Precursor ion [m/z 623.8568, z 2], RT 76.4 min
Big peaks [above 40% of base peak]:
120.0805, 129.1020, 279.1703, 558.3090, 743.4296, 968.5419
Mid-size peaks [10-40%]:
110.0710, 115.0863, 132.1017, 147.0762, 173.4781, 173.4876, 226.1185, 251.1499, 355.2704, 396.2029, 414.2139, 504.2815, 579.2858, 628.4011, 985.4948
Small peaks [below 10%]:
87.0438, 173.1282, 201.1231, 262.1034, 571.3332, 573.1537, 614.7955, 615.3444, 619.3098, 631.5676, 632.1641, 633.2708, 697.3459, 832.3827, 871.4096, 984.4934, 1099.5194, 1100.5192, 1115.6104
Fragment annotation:
132.1017	y1 +L
279.1703	y2 +F
504.2815	y4 +PQ
619.3098	y5 +D
355.2704	b3 +KLI
628.4011	b6 +SSV
743.4296	b7 +D
968.5419	b9 +PQ
1115.6104	b10 +F
558.3090	b10^2
615.3444	prec-NH3^2
173.1282	IS-CO internal
201.1231	IS internal
226.1185	PQ internal
120.0805	Imm-F
Peptide call: KLISSVDPQFL (confident)
PTMs: none | Chemical formula: C58H95N13O17 | Calculated mass: 1245.6969 Da | Error: +1.7 ppm | Cleavages seen: 5 of 10 | Taxon: Homo sapiens | Order not fixed by the main ion series: K1-I3, S4-V6, P8-Q9

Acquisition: The sample material stems from Homo sapiens. Note that the peptides were measured with no protease digestion. Data were collected with HCD fragmentation on Orbitrap Fusion.